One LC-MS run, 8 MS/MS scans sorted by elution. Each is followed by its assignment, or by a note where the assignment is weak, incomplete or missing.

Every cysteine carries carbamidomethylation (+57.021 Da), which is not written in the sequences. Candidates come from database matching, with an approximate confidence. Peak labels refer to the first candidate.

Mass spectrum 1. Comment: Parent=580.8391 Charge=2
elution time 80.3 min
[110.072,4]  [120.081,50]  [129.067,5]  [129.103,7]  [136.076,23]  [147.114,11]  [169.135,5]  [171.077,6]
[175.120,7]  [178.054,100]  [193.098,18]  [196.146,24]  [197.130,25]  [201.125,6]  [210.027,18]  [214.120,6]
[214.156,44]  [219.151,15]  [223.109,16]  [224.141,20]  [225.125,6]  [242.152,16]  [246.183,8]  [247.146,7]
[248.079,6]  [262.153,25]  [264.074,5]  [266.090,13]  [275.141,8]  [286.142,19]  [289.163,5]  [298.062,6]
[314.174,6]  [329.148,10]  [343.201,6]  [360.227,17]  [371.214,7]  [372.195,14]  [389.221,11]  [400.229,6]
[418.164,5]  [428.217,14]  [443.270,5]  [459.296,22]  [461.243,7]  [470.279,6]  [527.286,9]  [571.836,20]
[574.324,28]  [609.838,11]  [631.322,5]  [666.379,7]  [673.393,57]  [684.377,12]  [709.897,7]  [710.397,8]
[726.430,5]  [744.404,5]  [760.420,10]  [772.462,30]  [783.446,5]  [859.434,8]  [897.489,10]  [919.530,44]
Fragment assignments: 120.081 (imm(F)) | 129.103 (y1-H2O) | 147.114 (y1) | 214.120 (internal-VN) | 214.156 (a2) | 219.151 (internal-FV-CO) | 224.141 (b2-H2O) | 225.125 (b2-NH3) | 242.152 (b2) | 246.183 (y2) | 247.146 (internal-FV) | 314.174 (internal-VVD) | 329.148 (internal-DVN) | 343.201 (y3-NH3) | 360.227 (y3) | 371.214 (b3-H2O) | 372.195 (b3-NH3) | 389.221 (b3) | 428.217 (internal-VDVN) | 459.296 (y4) | 461.243 (internal-FVVD) | 470.279 (b4-H2O) | 571.836 (precursor-H2O²⁺) | 574.324 (y5) | 673.393 (y6) | 684.377 (b6-H2O) | 772.462 (y7) | 783.446 (b7-H2O) | 897.489 (b8-H2O) | 919.530 (y8)
Peptide call: QLFVVDVNVK
Estimated confidence: 0.99
Calculated mass: 1159.6601 Da; Matched intensity: 54%; Order taken from the database: Q1-L2

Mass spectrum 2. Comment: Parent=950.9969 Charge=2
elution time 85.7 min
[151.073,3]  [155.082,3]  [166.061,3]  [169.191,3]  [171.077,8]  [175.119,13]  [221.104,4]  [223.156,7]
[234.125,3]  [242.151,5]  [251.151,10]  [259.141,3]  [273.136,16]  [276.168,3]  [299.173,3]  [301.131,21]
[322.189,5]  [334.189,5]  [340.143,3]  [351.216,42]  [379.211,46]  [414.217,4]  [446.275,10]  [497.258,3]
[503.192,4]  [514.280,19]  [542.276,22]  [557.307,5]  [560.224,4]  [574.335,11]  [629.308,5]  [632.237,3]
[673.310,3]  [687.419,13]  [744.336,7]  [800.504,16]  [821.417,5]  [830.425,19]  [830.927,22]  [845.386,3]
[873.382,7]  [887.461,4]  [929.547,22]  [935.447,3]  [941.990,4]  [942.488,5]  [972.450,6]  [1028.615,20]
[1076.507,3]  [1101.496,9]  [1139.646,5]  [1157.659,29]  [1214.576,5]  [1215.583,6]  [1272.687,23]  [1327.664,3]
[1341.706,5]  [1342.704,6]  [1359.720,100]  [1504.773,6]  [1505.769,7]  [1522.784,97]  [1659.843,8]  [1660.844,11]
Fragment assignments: 175.119 (y1) | 223.156 (internal-LH-CO) | 242.151 (b3) | 251.151 (internal-LH) | 259.141 (y2-NH3) | 273.136 (internal-HY-CO) | 276.168 (y2) | 299.173 (internal-IQG) | 301.131 (internal-HY) | 322.189 (internal-ALH) | 351.216 (a4) | 379.211 (b4) | 414.217 (internal-LHY) | 446.275 (y4) | 503.192 (internal-HYSD) | 514.280 (a5) | 542.276 (b5) | 557.307 (y5-NH3) | 574.335 (y5) | 629.308 (b6) | 687.419 (y6) | 744.336 (b7) | 800.504 (y7) | 821.417 (y14-H2O²⁺) | 830.425 (y14²⁺) | 830.927 (y14²⁺+i) | 845.386 (a8) | 873.382 (b8) | 929.547 (y8) | 941.990 (precursor-H2O²⁺) | 942.488 (precursor-NH3²⁺) | 972.450 (b9) | 1028.615 (y9) | 1101.496 (b10) | 1139.646 (y10-H2O) | 1157.659 (y10) | 1214.576 (b11) | 1215.583 (b11+i) | 1272.687 (y11) | 1327.664 (b12) | 1341.706 (y12-H2O) | 1342.704 (y12-NH3) | 1359.720 (y12) | 1504.773 (y13-H2O) | 1505.769 (y13-NH3) | 1522.784 (y13) | 1659.843 (y14) | 1660.844 (y14+i)
Peptide call: GALHYSDEVEIIQGLTR
Estimated confidence: 0.99
Calculated mass: 1899.9690 Da; Matched intensity: 93%; Order taken from the database: G1-L3, G14-L15

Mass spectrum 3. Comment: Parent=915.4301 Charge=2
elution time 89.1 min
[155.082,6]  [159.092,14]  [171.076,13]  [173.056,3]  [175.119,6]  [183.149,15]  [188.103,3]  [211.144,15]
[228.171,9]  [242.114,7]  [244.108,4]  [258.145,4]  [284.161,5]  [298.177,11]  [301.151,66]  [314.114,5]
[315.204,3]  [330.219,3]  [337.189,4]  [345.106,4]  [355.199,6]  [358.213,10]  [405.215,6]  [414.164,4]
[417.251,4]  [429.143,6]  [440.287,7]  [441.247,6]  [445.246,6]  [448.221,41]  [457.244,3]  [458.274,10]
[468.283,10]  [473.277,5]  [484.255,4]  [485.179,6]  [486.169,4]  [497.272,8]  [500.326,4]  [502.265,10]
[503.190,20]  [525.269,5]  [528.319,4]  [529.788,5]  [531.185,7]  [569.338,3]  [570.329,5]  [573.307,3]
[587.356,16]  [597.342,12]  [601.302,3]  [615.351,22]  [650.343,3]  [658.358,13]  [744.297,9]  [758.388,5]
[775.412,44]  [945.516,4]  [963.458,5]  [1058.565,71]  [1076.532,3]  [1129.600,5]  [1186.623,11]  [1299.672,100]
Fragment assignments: 159.092 (imm(W)) | 171.076 (internal-P[+15.9949]G) | 173.056 (b2) | 175.119 (y1) | 242.114 (internal-P[+15.9949]GA) | 244.108 (internal-GW) | 284.161 (internal-P[+15.9949]GL) | 345.106 (b4) | 355.199 (internal-AP[+15.9949]GL) | 441.247 (y4-NH3) | 458.274 (y4) | 503.190 (a5) | 525.269 (internal-P[+15.9949]GAP[+15.9949]GL) | 529.788 (y10²⁺) | 531.185 (b5) | 601.302 (internal-P[+15.9949]GLP[+15.9949]GF) | 650.343 (y13²⁺) | 758.388 (y7-NH3) | 775.412 (y7) | 945.516 (y9) | 1058.565 (y10) | 1129.600 (y11) | 1186.623 (y12) | 1299.672 (y13)
Peptide call: GDDGWP[+15.9949]GAP[+15.9949]GLP[+15.9949]GFP[+15.9949]GLR
Estimated confidence: 0.75

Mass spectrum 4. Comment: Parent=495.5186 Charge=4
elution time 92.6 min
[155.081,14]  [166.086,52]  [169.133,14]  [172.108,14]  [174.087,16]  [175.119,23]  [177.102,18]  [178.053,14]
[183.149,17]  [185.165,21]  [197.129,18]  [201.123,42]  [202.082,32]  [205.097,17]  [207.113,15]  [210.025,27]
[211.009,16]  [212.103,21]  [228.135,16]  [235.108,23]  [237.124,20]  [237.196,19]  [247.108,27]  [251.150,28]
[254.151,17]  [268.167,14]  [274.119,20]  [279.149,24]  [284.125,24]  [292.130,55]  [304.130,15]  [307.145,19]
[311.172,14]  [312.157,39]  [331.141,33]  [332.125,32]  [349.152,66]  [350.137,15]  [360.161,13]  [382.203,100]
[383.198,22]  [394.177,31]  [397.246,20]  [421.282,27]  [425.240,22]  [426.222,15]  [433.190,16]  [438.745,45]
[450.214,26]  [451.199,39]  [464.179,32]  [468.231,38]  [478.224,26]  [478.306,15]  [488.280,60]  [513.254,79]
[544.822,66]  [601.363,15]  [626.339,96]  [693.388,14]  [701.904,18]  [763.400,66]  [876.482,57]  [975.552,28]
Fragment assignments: 174.087 (a2) | 175.119 (y1) | 201.123 (internal-IS) | 202.082 (b2) | 207.113 (internal-SF-CO) | 228.135 (internal-NL) | 235.108 (internal-SF) | 251.150 (internal-LH) | 331.141 (b3-H2O) | 332.125 (b3-NH3) | 349.152 (b3) | 350.137 (internal-SFN[+0.9840]) | 382.203 (y6²⁺) | 426.222 (y3) | 438.745 (y7²⁺) | 464.179 (b4) | 488.280 (y8²⁺) | 513.254 (y4) | 544.822 (y9²⁺) | 601.363 (y10²⁺) | 626.339 (y5) | 693.388 (y12-NH3²⁺) | 701.904 (y12²⁺) | 763.400 (y6) | 876.482 (y7) | 975.552 (y8)
Peptide call: NSFN[+0.9840]ISNLLVLHLSHNR
Estimated confidence: 0.85
Competing matches: N[+0.9840]SFNISNLLVLHLSHNR (prob. 0.10)
The doubt is over which residue is modified.
Calculated mass: 1978.0385 Da; Matched intensity: 54%; Order taken from the database: N1-S2, S6-N7, H15-N16

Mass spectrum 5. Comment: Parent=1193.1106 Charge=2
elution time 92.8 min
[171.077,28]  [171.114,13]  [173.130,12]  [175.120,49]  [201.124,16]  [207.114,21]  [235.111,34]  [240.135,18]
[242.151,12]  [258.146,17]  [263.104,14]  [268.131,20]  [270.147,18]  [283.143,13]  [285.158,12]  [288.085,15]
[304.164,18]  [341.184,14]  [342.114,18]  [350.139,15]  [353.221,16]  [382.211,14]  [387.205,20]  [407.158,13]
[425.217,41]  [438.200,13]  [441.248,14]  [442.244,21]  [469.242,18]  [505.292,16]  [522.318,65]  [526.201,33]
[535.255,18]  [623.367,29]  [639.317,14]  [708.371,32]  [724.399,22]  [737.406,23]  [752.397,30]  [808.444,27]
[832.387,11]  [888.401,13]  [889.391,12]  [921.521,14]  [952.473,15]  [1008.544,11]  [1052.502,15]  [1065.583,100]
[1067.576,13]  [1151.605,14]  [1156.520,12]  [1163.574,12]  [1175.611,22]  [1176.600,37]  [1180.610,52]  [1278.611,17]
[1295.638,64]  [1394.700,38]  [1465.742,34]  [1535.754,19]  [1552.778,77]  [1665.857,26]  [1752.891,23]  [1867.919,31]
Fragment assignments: 171.114 (b2) | 173.130 (internal-LS-CO) | 175.120 (y1) | 201.124 (internal-LS) | 207.114 (internal-SF-CO) | 235.111 (internal-SF) | 240.135 (internal-GLS-H2O) | 258.146 (internal-GLS) | 263.104 (internal-FN[+0.9840]) | 288.085 (internal-DN[+0.9840]G) | 353.221 (b4-H2O) | 505.292 (y4-NH3) | 522.318 (y4) | 623.367 (y5) | 639.317 (y12-H2O²⁺) | 737.406 (y6) | 808.444 (y7) | 921.521 (y8) | 1065.583 (y10) | 1163.574 (y11-NH3) | 1180.610 (y11) | 1278.611 (y12-NH3) | 1295.638 (y12) | 1394.700 (y13) | 1465.742 (y14) | 1535.754 (y15-NH3) | 1552.778 (y15) | 1665.857 (y16) | 1752.891 (y17) | 1867.919 (y18)
Peptide call: LGLSFN[+0.9840]SISAVDN[+0.9840]GSLANTPHLR
Estimated confidence: 0.98
Calculated mass: 2384.1972 Da; Matched intensity: 59%; Order taken from the database: L1-G2, L3-F5, G14-S15, P20-L22

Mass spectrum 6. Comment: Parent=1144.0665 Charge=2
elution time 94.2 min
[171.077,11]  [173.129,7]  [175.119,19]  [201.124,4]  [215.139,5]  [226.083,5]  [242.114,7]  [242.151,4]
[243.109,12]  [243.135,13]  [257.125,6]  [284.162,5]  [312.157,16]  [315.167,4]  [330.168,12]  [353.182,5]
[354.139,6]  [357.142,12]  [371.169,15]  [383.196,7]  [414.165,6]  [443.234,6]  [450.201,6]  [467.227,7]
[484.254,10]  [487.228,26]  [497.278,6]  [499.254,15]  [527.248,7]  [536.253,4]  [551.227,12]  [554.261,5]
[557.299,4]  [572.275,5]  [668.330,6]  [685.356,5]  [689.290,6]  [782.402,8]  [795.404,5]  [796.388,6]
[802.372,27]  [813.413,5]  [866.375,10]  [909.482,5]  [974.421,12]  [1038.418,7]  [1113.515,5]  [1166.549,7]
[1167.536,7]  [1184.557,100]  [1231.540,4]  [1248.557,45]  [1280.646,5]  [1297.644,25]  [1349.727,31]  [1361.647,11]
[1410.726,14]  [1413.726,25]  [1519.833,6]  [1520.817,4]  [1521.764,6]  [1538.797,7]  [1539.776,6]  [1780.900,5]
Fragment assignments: 175.119 (y1) | 215.139 (a2) | 243.135 (b2) | 312.157 (b3-H2O) | 315.167 (internal-SIN) | 330.168 (b3) | 371.169 (internal-NQQ) | 383.196 (internal-PLGN[+0.9840]) | 484.254 (internal-INQQ) | 487.228 (y4-CH4SO) | 551.227 (y4) | 557.299 (b5) | 668.330 (b6-NH3) | 685.356 (b6) | 689.290 (y6-CH4SO) | 795.404 (b7-H2O) | 796.388 (b7-NH3) | 802.372 (y7-CH4SO) | 813.413 (b7) | 866.375 (y7) | 909.482 (b8-NH3) | 974.421 (y9-CH4SO) | 1038.418 (y9) | 1184.557 (y11-CH4SO) | 1231.540 (y11-NH3) | 1248.557 (y11) | 1297.644 (y12-CH4SO) | 1361.647 (y12) | 1410.726 (y13-CH4SO) | 1538.797 (y14-CH4SO) | 1780.900 (y16-CH4SO)
Peptide call: IESINQQLLPLGN[+0.9840]ISDNM[+15.9949]DR
Estimated confidence: 0.95
Calculated mass: 2286.1162 Da; Matched intensity: 63%; Order taken from the database: I1-E2, I4-N5, P10-L11, G12-N13, I14-D16, N17-D19

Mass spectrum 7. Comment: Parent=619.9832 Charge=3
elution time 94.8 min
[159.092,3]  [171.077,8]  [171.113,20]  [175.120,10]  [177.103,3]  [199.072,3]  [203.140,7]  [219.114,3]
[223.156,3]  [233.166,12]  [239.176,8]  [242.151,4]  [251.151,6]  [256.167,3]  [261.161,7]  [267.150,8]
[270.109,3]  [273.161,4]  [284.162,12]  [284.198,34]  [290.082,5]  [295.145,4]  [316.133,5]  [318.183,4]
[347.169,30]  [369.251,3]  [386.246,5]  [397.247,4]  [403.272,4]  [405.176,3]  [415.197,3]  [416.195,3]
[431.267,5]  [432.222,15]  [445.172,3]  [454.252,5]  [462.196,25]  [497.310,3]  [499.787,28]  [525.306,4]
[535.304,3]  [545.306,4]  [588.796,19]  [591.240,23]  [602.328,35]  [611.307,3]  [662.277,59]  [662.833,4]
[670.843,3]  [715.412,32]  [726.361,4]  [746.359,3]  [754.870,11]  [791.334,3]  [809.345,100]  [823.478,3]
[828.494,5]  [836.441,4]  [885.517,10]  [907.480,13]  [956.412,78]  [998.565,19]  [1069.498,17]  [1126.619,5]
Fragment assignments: 203.140 (y2) | 223.156 (a2) | 251.151 (b2) | 588.796 (b11²⁺) | 726.361 (b13²⁺) | 746.359 (b14-NH3²⁺) | 754.870 (b14²⁺) | 836.441 (b7) | 907.480 (b8)
Peptide call: HLISTHFAPGDFQGFAL
Estimated confidence: 0.90
Calculated mass: 1856.9210 Da; Matched intensity: 9%; Order taken from the database: H1-L2, I3-F7, P9-D11, F12-Q13, A16-L17

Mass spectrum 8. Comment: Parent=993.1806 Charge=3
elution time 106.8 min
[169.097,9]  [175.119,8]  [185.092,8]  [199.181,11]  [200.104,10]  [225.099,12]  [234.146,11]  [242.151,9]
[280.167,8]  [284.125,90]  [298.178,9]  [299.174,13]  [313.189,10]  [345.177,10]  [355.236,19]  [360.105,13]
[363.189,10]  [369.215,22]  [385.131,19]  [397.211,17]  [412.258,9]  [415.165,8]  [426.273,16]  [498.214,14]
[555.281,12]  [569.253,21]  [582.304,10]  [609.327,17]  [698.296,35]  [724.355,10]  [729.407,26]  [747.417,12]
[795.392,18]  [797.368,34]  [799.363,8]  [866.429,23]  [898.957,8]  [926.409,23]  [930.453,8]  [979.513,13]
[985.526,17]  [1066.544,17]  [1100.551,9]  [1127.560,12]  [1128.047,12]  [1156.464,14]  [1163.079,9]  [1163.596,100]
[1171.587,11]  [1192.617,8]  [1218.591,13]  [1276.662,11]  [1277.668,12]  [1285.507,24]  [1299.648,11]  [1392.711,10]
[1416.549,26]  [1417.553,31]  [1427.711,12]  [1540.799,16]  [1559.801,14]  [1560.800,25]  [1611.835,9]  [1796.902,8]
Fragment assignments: 175.119 (y1) | 199.181 (a2) | 200.104 (internal-AAG) | 299.174 (internal-QAV) | 313.189 (internal-LQA) | 355.236 (b3) | 412.258 (internal-LQAV) | 426.273 (b4) | 729.407 (y6-H2O) | 747.417 (y6) | 898.957 (y16²⁺) | 985.526 (y8) | 1100.551 (y9) | 1127.560 (y21²⁺) | 1163.079 (y22²⁺) | 1163.596 (b12-H2O) | 1171.587 (y10) | 1218.591 (y23-NH3²⁺) | 1299.648 (y11) | 1427.711 (y12) | 1540.799 (y13) | 1611.835 (y14) | 1796.902 (y16)
Peptide call: ILQAVQAAEDAAGQALQQADHTW[+15.9949]ATVVR
Estimated confidence: 0.70

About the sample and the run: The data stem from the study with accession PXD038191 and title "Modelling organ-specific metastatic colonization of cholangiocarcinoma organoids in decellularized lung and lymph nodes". Taxonomy: Homo sapiens. Sample details: material: decellularized lung tissue. Digestion of the proteins employed trypsin. Recorded with HCD fragmentation (instrument: Orbitrap Fusion Lumos).